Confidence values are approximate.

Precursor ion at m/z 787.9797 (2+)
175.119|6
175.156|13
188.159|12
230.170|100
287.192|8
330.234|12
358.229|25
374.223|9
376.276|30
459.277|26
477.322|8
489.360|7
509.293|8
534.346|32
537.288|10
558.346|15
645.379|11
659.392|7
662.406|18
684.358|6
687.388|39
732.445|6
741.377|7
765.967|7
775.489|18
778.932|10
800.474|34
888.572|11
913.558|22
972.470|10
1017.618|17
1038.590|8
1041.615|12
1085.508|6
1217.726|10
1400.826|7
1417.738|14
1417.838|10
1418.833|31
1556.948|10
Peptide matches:
#1 (+229.16)-QTVELLQGTK(+229.16) (99%)
Chemical formula: C64[13C]8H125N15[15N]2O21 | Mass error: +0.2 ppm | Share of listed intensity explained: 68% | Bonds covered: 9 of 9 | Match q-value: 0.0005 | From protein: Protein bicaudal C homolog 1 (Bicc1, Q99MQ1) | Protein positions: 660-669 | Organism: Mus musculus | Observed mass: 1573.945 Da | Stretches of unproven order: none
Fragment ions:
175.119|6 ?
175.156|13 ?
188.159|12 ?
230.170|100 whole tag
287.192|8 ?
330.234|12 a1+
358.229|25 b1+
374.223|9 ?
376.276|30 y1+
459.277|26 b2+
477.322|8 y2+
489.360|7 ?
509.293|8 ?
534.346|32 y3+
537.288|10 ?
558.346|15 b3+
645.379|11 y4-NH3+
659.392|7 a4+
662.406|18 y4+
684.358|6 ?
687.388|39 b4+
732.445|6 ?
741.377|7 ?
765.967|7 ?
775.489|18 y5+
778.932|10 ?
800.474|34 b5+
888.572|11 y6+
913.558|22 b6+
972.470|10 ?
1017.618|17 y7+
1038.590|8 ?
1041.615|12 b7+
1085.508|6 ?
1217.726|10 y9+
1400.826|7 ?
1417.738|14 ?
1417.838|10 ?
1418.833|31 ?
1556.948|10 ?

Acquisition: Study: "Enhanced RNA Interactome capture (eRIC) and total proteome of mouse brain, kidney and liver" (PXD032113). Biological source: Mus musculus. Organ cryosections UV-crosslinked (254 nm) or not, lysed, poly(A) RNPs captured on LNA2.T beads and RNase-eluted; SP3 digestion, TMT10plex labelling, high-pH fractionation; nano-LC C18 on Orbitrap Fusion Lumos, positive DDA. Experimental condition: strain: C57BL/6J; genotype: wild type. The digest was prepared with trypsin. Data acquired on Orbitrap Fusion Lumos.